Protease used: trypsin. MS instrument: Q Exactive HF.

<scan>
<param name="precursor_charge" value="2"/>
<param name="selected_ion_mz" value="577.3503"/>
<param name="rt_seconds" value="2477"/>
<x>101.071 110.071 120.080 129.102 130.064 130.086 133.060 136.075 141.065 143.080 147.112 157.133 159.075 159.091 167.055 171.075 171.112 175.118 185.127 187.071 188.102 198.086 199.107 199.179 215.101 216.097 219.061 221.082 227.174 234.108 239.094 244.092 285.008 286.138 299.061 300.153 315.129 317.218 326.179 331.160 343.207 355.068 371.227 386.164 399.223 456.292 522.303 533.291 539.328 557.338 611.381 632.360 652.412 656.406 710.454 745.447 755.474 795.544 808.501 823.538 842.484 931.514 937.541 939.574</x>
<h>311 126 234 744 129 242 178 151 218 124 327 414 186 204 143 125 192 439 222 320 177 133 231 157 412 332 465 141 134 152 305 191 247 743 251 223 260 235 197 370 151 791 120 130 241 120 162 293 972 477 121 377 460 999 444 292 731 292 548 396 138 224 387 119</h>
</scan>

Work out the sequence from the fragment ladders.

The 2+ precursor ion, m/z 577.3503, has neutral mass 1152.686 Da.

The y ions, taken from the C-terminus, build up from water plus a proton (19.018):
y1 175.118: +156.100 = R
y3 343.207: +168.089 = maybe A + P; order not shown
y4 456.292: +113.085 = L/I
y5 557.338: +101.046 = T
y6 656.406: +99.068 = V
y7 755.474: +99.068 = V
Between the last y ion and the whole peptide (MH+): 398.22 = a gap, left open

b ladder, read from the N-terminal end, beginning with a proton (1.007):
b2 215.101: +214.094 = maybe D + V; order not shown
b3 286.138: +71.037 = A
b4 399.223: +113.085 = L/I

Putting the steps together: <gap 214.094>ALVVTL<gap 168.089>R. This is not a full sequence. Any L could be I.

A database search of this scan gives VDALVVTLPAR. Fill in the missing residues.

Gap 214.094 -> VD (214.095)
Gap 168.089 -> PA (168.090)
Calculated mass 1152.687 Da; observed 1152.686 Da.

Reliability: 0.99
Peak identities:
y6+	656.406
y5-H2O+	539.328
b3+	286.138
y7+	755.474
y5+	557.338
y1+	175.118
b2+	215.101
b4+	399.223
int. DAL	300.153
y3-NH3+	326.179
y3+	343.207
a4+	371.227
y4+	456.292
Likely interfering peptide: ADQAIGDKWLVTDGLK (3+), giving y1+ 147.112, b2+ 187.071, b3+ 315.129, y3+ 317.218, b4+ 386.164, y5+ 533.291, y6+ 632.360, y7+ 745.447, y8+ 931.514